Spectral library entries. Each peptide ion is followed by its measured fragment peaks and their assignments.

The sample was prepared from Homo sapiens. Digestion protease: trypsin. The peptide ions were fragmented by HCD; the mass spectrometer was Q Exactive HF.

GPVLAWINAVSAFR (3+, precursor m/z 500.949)
120.081 8 F immonium
127.087 10 a2
130.065 5
131.082 2
141.065 2
143.118 3
147.112 3
155.082 22 b2
158.093 9 y1-NH3
159.092 14 W immonium
169.134 6 internal PV-CO
175.119 14 y1
184.109 2
185.129 2 internal LA
186.087 4 internal NA
187.086 5
190.097 3
197.128 5 internal PV
226.155 8 a3
228.134 5 internal IN
230.129 2 internal AW-CO
240.134 4
254.150 15 b3
255.150 4
258.123 10 internal AW
272.176 6
289.095 3
299.170 2 internal INA
305.162 12 y2-NH3
310.211 2 internal PVL
322.185 7 y2
325.186 5
339.238 7 a4
353.215 3
367.233 7 b4
371.210 5 internal LAW
376.198 2 y3-NH3
393.220 11 y3
410.275 5 a5
438.271 10 b5
463.231 3 y4-NH3
480.256 100 y4
485.247 3 internal AWIN
488.305 3
491.801 3
511.267 2
535.284 2
551.345 2
556.273 2
561.313 2 y5-H2O
579.325 36 y5
587.378 4
596.360 7
606.328 2
624.348 14 b6
650.362 21 y6
687.295 3
737.431 7 b7
747.380 4 y7-NH3
764.405 33 y7
775.370 2
851.480 3 b8
877.493 7 y8
905.482 3 b9-NH3
Match probability: 99%